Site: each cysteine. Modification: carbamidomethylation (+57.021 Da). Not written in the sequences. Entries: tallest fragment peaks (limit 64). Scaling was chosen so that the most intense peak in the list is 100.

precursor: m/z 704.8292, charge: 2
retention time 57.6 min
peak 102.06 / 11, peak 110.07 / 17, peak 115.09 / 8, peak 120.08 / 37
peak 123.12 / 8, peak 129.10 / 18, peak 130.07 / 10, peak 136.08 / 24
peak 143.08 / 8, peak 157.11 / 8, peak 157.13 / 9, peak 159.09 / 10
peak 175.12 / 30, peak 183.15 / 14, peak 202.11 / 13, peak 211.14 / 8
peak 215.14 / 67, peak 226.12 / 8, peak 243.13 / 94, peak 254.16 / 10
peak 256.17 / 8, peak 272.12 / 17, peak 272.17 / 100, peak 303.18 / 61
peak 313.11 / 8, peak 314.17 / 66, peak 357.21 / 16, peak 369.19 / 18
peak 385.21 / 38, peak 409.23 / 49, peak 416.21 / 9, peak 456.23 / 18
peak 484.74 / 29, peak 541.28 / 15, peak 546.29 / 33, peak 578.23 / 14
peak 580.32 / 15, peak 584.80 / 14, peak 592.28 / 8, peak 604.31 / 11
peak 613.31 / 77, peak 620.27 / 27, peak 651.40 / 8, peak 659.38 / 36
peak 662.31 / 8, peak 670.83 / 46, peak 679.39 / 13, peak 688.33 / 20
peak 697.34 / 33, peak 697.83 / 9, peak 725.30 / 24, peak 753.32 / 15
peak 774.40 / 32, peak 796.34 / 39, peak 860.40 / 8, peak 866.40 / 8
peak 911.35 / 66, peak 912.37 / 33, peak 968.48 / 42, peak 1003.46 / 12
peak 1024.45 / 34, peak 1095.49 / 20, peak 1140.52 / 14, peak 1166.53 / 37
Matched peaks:
| m/z | ion |
|---|---|
| 175.12 | y1 +R |
| 303.18 | y2 +Q |
| 578.23 | y4 +CD |
| 725.30 | y5 +F |
| 796.34 | y6 +A |
| 1024.45 | y8 +ID |
| 1095.49 | y9 +A |
| 1166.53 | y10 +A |
| 243.13 | b2 +IE |
| 314.17 | b3 +A |
| 385.21 | b4 +A |
| 613.31 | b6 +ID |
| 157.11 | y1-H2O |
| 215.14 | a2 |
| 357.21 | a4 |
| 115.09 | AA-CO internal |
| 143.08 | AA internal |
| 256.17 | AAI internal |
| 272.12 | EAA internal |
| 102.06 | immonium E |
| 120.08 | immonium F |
Possible peptides: {"IEAAIDAFCDQR": "secure, 99%"}
Theoretical neutral mass: 1407.6453 Da; Precursor mass error: -1.0 ppm; Source protein: Mesencephalic astrocyte-derived neurotrophic factor homolog (Esi_0099_0090, D8LUC3); Residues: 12-23; Species: Ectocarpus siliculosus; Stretches of unproven order: I1-E2, I5-D6, C9-D10

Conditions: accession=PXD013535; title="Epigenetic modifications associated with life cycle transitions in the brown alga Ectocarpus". The sample under study is from Ectocarpus siliculosus. Conditions of this sample: strain: Ec32; material: histones from isolated nuclei; extract: acid-extracted histones, SDS-PAGE gel band, protease digest. Proteins were digested with trypsin. Fragmentation was carried out by HCD, with Q Exactive HF-X as the instrument.